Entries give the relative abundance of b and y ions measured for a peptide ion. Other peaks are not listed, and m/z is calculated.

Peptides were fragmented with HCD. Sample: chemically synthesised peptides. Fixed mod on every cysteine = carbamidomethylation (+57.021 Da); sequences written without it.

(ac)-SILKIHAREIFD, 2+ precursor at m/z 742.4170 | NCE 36
243.134	39	b2
281.113	10	y2
356.218	25	b3
444.222	12	y7++
481.301	8	b8++
484.313	3	b4
545.822	15	b9++
564.812	12	y9++
597.397	17	b5
602.364	12	b10++
621.354	11	y10++
675.898	6	b11++
677.896	6	y11++
679.341	14	y5
734.456	4	b6
750.378	33	y6
887.437	100	y7
961.594	3	b8
1000.521	92	y8
1090.637	5	b9
1128.616	46	y9
1241.700	12	y10

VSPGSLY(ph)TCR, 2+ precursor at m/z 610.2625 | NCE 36
175.119	27	y1
187.108	12	b2
335.150	5	y2
396.659	8	y5++
436.197	18	y3
517.212	86	y8++
560.728	3	y9++
679.227	43	y4
792.311	32	y5
879.343	47	y6
936.365	100	y7
1033.417	30	y8
1120.449	2	y9

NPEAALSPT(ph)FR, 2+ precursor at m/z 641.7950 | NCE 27
175.119	23	y1
212.103	76	b2
322.187	49	y2
341.146	66	b3
412.183	67	b4
483.220	95	b5
584.774	52	y10++
596.304	51	b6
600.254	49	y4
683.336	29	b7
687.286	100	y5
800.370	79	y6
871.407	97	y7
942.444	78	y8
1071.487	15	y9

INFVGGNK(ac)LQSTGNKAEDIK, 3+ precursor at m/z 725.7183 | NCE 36
147.113	25	y1
228.134	100	b2
260.197	34	y2
375.203	28	b3
488.259	2	y9++
504.266	6	y4
575.304	16	y5
703.398	9	y6
737.399	3	y13++
794.420	2	y14++
817.441	2	y7
851.442	19	y16++
872.462	2	b8
874.463	15	y8
900.976	8	y17++
975.511	12	y9
1062.543	35	y10
1190.601	16	y11
1303.685	17	y12

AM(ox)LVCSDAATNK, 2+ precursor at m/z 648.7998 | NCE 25
147.113	2	y1
219.080	59	b2
261.156	5	y2
332.164	58	b3
362.203	9	y3
431.232	30	b4
433.241	6	y4
433.687	2	y8++
483.221	1	y9++
504.278	6	y5
539.763	7	y10++
591.263	5	b5
613.281	9	y11++
619.305	6	y6
706.337	20	y7
793.322	2	b7
864.359	2	b8
866.367	100	y8
935.396	3	b9
965.436	50	y9
1036.444	2	b10
1078.520	63	y10

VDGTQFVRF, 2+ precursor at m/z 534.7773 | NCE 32
166.086	4	y1
215.103	37	b2
272.124	11	b3
322.187	25	y2
348.695	2	y5++
373.172	3	b4
421.256	24	y3
568.324	57	y4
648.299	1	b6
696.383	57	y5
797.430	14	y6
854.452	100	y7
903.468	1	b8
969.479	88	y8

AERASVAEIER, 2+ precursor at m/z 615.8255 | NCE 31
175.119	100	y1
201.087	17	b2
304.162	6	y2
357.188	22	b3
417.246	31	y3
515.786	71	y9++
546.288	7	y4
580.307	7	y10++
614.326	6	b6
617.325	23	y5
685.363	15	b7
716.394	14	y6
803.426	20	y7
814.405	68	b8
874.463	39	y8
927.489	18	b9
1056.532	41	b10

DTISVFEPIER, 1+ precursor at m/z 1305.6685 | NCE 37
175.119	90	y1
217.082	23	b2
304.162	12	y2
330.166	18	b3
417.198	27	b4
514.298	100	y4
643.341	6	y5

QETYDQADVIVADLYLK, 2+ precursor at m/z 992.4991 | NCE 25
147.113	5	y1
258.108	53	b2
260.197	15	y2
359.156	25	b3
423.260	33	y3
522.219	5	b4
536.344	22	y4
637.246	20	b5
651.371	32	y5
722.408	69	y6
765.305	11	b6
821.477	92	y7
836.342	6	b7
863.949	11	y15++
934.561	100	y8
951.369	11	b8
1033.629	39	y9
1050.438	13	b9
1148.656	96	y10
1163.521	14	b10
1219.693	100	y11
1262.590	4	b11
1347.752	56	y12
1462.779	77	y13
1625.842	40	y14
1726.890	48	y15

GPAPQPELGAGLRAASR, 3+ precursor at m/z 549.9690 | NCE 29
155.081	16	b2
226.119	35	b3
429.749	2	y9++
451.230	3	b5
486.291	4	y10++
599.339	100	y12++
663.368	9	y13++
711.894	70	y14++
747.413	22	y15++

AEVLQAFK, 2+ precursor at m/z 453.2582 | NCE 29
147.113	13	y1
201.087	83	b2
247.142	1	y4++
294.181	19	y2
300.155	12	b3
303.684	3	y5++
353.218	2	y6++
365.218	31	y3
493.277	32	y4
541.298	2	b5
606.361	68	y5
612.335	1	b6
705.429	100	y6
834.472	13	y7

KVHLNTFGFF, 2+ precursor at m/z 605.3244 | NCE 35
166.086	100	y1
228.171	3	b2
296.682	1	b5++
313.155	34	y2
365.230	10	b3
370.176	2	y3
420.740	5	b7++
449.251	15	b8++
478.314	8	b4
517.245	1	y4
522.785	4	b9++
592.357	3	b5
693.404	5	b6
840.473	5	b7
897.494	27	b8
982.478	1	y8
1044.562	8	b9

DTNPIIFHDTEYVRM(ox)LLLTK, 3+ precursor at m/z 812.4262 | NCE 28
147.113	11	y1
217.082	19	b2
248.160	14	y2
331.125	11	b3
361.245	5	y3
428.178	19	b4
541.262	15	b5
576.844	5	y9++
654.346	9	b6
691.889	8	y11++
749.403	12	y12++
801.414	9	b7
817.932	40	y13++
891.466	74	y14++
938.473	2	b8
948.008	69	y15++
981.475	2	b16++
1004.550	25	y16++
1038.017	9	b17++
1053.077	100	y17++
1094.559	11	b18++
1110.098	16	y18++